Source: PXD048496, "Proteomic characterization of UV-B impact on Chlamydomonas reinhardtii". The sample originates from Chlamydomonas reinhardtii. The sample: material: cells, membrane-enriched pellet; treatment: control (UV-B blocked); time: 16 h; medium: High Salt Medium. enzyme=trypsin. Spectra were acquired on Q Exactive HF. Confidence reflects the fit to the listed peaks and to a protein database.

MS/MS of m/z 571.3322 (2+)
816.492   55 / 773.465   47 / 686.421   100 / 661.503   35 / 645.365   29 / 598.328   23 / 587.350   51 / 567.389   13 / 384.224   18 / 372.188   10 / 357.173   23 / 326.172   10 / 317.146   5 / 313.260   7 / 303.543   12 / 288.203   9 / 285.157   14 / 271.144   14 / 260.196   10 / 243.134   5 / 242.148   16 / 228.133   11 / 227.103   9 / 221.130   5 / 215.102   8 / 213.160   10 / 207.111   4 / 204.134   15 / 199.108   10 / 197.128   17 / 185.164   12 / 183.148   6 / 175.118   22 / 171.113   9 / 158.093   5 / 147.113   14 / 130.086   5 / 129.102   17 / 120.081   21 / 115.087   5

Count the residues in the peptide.
Number of residues: 12.

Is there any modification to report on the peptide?
Nope.

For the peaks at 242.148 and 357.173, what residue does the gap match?
The residue matching the gap of 115.025 is aspartate (D), residue mass 115.027.

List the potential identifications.
AAVDVVGNLVGK
ID confidence: very strong, 99%

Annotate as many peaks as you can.
115.087 [a2], 129.102 [y1-H2O], 130.086 [y1-NH3], 147.113 [y1], 204.134 [y2], 242.148 [b3], 285.157 [int(GNL)], 357.173 [b4], 384.224 [int(VGNL)], 587.350 [y6], 686.421 [y7]

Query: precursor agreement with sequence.
The computed m/z is 571.3324; the error is therefore -0.4 ppm.

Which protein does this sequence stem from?
ADP,ATP carrier protein (CHLRE_13g581400v5, A0A2K3D0D7), residues 510 to 521.

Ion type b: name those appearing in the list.
b3 and b4.

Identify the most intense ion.
The ion y7 accounts for m/z 686.421: the last 7 residues (VGNLVGK), charge 1+.